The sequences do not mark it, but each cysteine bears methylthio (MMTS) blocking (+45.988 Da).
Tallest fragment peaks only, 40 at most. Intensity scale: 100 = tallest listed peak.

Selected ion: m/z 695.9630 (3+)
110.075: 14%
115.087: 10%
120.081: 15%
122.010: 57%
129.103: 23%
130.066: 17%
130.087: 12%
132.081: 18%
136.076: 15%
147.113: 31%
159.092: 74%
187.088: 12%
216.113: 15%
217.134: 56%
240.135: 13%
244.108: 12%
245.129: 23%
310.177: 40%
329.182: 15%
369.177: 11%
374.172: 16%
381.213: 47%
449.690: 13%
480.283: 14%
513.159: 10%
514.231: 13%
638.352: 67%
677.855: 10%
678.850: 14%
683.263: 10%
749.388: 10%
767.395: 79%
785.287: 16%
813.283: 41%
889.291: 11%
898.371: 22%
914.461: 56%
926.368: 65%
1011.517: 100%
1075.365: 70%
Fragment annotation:
120.081,Imm-F
129.103,y1-H2O+
130.087,y1-NH3+
136.076,Imm-Y
147.113,y1+
159.092,Imm-W
216.113,a2+
217.134,internal-PF-CO
244.108,b2+
245.129,internal-PF
310.177,y2+
329.182,internal-GTVA
374.172,internal-PFE
381.213,y3+
480.283,y4+
513.159,internal-PHCE
638.352,y6+
749.388,y7-H2O+
767.395,y7+
785.287,a7+
813.283,b7+
898.371,a8+
914.461,y8+
926.368,b8+
1011.517,y9+
1075.365,b9+
Putative peptide: GWGPHCEICPFEGTVAYK (99%)
Mods: only the fixed ones
Chemical formula: C93H132N22O25S4
Calculated monoisotopic mass: 2084.8617 Da
Precursor error: +2.6 ppm
Matched intensity: 81%
Backbone bonds with an ion: 11 of 17
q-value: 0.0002
Protein match: Fibrillin-1 (Fbn1, Q61554)
Species: Mus musculus
Stretches of unproven order: G1-W2, G3-E7, G13-T14

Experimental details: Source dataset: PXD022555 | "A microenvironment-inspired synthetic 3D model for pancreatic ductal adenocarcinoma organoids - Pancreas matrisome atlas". Sample from Mus musculus. Sample details: strain: C57BL/6; material: pancreas; health: normal; extract: extracellular matrix proteins. Proteolytic enzyme: trypsin. Source instrument: Q Exactive HF-X.